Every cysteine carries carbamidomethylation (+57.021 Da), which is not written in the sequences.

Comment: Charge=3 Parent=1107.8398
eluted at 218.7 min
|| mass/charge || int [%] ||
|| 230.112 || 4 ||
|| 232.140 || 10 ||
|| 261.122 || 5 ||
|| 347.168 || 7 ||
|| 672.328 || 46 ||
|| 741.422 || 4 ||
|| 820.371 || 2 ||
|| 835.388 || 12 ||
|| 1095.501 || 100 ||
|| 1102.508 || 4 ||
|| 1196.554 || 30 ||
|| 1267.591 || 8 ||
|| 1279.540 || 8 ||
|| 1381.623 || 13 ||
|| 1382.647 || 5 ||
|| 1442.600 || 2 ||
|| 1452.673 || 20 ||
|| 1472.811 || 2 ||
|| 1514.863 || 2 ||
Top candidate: LVADEEYSEGWYVTQVANATPYYPLDDGR 0.90
Modifications: none | Formula: C150H213N35O51 | Share of listed intensity explained: 94% | Backbone bonds with an ion: 12 of 28 | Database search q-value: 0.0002 | Protein match: Uncharacterized protein (PP_1246, Q88NG3) | Species: Pseudomonas putida | Residues the ladder does not order: L1-Y7, S8-W11, V13-V16, P21-Y22, P24-D26, G28-R29
Peak labels:
232.14 y2
347.17 y3
672.33 y6
835.39 y7
1095.50 y9
1196.55 y10
1267.59 y11
1381.62 y12
1452.67 y13
820.37 b7
1279.54 b11
1442.60 b12
230.11 internal-TQ
261.12 internal-PY

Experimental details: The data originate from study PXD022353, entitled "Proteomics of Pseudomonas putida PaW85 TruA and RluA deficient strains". The specimen is from Pseudomonas putida KT2440. The protease here was trypsin. Instrument = LTQ Orbitrap XL.